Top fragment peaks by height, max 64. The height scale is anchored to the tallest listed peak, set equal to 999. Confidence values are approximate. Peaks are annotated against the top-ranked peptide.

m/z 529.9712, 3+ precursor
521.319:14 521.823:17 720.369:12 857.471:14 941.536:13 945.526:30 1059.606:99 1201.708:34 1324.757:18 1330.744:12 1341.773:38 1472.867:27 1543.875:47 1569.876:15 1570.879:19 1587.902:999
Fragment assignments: 720.37: y6, 1201.71: y10, 1324.76: b11-NH3, 1330.74: y11, 1341.77: b11, 1587.90: parent
Proposed peptide: TRELRVLYGPRLD
Confidence: probable, 90%
PTMs: none
Mass error: +1.6 ppm
Intensity explained: 79%
Backbone bonds with an ion: 4 of 12
Observed mass: 1586.892 Da

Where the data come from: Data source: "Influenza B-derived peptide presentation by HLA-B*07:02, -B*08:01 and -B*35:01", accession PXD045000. Sample species: Homo sapiens. The experiment did not involve protease digestion of the sample. Data were collected on Q Exactive.